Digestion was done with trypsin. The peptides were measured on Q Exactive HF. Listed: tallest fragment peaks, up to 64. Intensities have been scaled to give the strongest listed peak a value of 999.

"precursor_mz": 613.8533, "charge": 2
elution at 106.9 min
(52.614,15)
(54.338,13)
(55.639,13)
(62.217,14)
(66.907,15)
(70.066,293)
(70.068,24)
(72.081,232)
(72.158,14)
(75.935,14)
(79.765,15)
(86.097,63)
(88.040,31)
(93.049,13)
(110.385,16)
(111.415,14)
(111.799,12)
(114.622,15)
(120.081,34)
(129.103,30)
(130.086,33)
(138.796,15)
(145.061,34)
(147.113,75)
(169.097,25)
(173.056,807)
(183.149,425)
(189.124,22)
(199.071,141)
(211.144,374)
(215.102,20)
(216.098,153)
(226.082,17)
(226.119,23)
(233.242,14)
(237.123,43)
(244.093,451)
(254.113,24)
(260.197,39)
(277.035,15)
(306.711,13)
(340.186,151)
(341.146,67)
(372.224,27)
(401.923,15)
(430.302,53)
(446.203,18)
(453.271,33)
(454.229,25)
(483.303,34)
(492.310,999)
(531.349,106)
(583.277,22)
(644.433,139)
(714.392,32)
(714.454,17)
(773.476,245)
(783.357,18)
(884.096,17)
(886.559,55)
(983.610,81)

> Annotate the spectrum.
  147.11 y1
  260.20 y2
  430.30 y4
  531.35 y5
  644.43 y6
  773.48 y7
  886.56 y8
  983.61 y9
  492.31 y9 2+
  173.06 b2
  244.09 b3
  341.15 b4
  454.23 b5
  583.28 b6
  129.10 y1-H2O
  130.09 y1-NH3
  483.30 y9-H2O 2+
  226.08 b3-H2O
  88.04 a1
  145.06 a2
  216.10 a3
  169.10 int. AP
  183.15 int. PI-CO
  211.14 int. PI
  226.12 int. GAP
  340.19 int. PIE
  453.27 int. PIEI
  70.07 P immonium
  86.10 L/I immonium

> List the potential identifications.
DGAPIEITGLLK
How sure: 0.99
Alternatives: n/a